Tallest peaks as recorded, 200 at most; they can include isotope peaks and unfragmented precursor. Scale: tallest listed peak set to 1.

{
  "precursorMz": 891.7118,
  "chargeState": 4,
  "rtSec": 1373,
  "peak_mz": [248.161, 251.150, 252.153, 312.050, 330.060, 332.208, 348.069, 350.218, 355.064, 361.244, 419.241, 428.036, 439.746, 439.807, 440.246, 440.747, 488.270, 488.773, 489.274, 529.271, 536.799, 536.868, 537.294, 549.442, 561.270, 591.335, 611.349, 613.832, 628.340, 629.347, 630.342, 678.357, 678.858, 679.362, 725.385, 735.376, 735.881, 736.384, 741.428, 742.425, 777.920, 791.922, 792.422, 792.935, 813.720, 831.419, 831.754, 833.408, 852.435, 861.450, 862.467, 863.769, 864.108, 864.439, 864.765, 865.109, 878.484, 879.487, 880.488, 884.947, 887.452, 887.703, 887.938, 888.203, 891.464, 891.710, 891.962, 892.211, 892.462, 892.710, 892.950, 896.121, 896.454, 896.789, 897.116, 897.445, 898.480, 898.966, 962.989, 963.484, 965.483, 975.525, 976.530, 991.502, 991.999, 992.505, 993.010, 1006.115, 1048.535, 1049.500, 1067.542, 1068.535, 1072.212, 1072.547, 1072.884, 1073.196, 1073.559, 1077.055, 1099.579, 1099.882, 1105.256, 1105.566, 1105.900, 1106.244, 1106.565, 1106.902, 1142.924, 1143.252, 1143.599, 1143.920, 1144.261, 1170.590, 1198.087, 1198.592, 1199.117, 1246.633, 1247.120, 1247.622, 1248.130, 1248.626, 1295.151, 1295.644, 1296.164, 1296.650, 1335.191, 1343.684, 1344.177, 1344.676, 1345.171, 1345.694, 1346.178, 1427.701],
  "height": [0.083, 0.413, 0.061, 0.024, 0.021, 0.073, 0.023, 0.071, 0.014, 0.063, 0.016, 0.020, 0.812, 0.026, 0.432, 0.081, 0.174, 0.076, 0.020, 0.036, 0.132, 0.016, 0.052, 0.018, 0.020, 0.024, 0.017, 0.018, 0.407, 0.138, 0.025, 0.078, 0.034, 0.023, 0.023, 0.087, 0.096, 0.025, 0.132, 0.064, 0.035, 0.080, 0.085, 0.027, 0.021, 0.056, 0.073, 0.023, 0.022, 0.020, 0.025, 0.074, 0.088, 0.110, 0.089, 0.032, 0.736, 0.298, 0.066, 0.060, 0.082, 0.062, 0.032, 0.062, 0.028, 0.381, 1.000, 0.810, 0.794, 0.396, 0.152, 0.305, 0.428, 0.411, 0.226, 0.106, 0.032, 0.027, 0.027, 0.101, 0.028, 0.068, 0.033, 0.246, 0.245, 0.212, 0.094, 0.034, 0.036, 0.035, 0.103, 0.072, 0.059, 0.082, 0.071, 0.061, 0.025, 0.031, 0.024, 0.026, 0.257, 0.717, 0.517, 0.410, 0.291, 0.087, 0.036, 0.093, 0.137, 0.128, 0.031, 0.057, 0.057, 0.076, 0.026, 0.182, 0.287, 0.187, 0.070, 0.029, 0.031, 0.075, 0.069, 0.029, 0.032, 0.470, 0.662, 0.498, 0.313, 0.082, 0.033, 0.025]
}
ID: HIVSLRGDPPPGEGGIGGVYVPRADGYANATELTK
Reliability: 0.99
Alternatives: none
Elemental formula: C157H247N45O50; Matched intensity: 67%; Backbone bonds with an ion: 17 of 34; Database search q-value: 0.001; From protein: Methylenetetrahydrofolate reductase (CCNA_02224, A0A0H3C9A8); Protein's organism: Caulobacter vibrioides; Precursor neutral mass: 3562.818 Da
Peak identities: precursor++++ isotope (891.962), b8++ (439.746), precursor++++ 2nd isotope (892.211), precursor++++ 3rd isotope (892.462), b8 (878.484), y27++ isotope (1344.177), y27++ 2nd isotope (1344.676), y27++ (1343.684), b8++ isotope (440.246), y27+++ isotope (896.454), b2 (251.150), y27+++ 2nd isotope (896.789), precursor++++ (891.710), y27++ 3rd isotope (1345.171), y27+++ (896.121), b8 isotope (879.487), y19++ (991.502), y19++ isotope (991.999), y27+++ 3rd isotope (897.116), y19++ 2nd isotope (992.505), y25++ (1246.633), b9++ (488.270), b10++ (536.799), y26+++ 2nd isotope (864.439), y10 (1067.542), b15++ isotope (735.881), y19++ 3rd isotope (993.010), y34+++ isotope (1143.252), y26+++ isotope (864.108), b15++ (735.376), b16++ isotope (792.422), y2 (248.161), y32+++ isotope (1072.547), precursor-NH3++++ (887.452), b8++ 2nd isotope (440.747), b16++ (791.922), b13++ (678.357), y24++ isotope (1198.592), b9++ isotope (488.773), y26++ isotope (1295.644), y26+++ (863.769), y25+++ isotope (831.754), b3-H2O (332.208), y32+++ 2nd isotope (1072.884), b3 (350.218), b8 2nd isotope (880.488), y3 (361.244), precursor-NH3++++ isotope (887.703), b2 isotope (252.153), y16++ (884.947), y32+++ (1072.212), y24++ (1198.087), y25+++ (831.419), y34+++ (1142.924), b13++ isotope (678.858), b19++ (898.480), y26++ (1295.151), y18++ (962.989), b15++ 2nd isotope (736.384), y5 (591.335), b13++ 2nd isotope (679.362), b8-NH3 (861.450), b9++ 2nd isotope (489.274), b12++ (613.832), b4-H2O (419.241)

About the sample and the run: The sample under study is from Caulobacter vibrioides NA1000. Sample details: strain: NA1000; material: cells; genotype: wild type; time: exponential phase; medium: PYE; extract: SCX fraction, IMAC phosphopeptide enrichment. The peptides come from proteins digested with trypsin. Data were collected with HCD fragmentation on Q Exactive.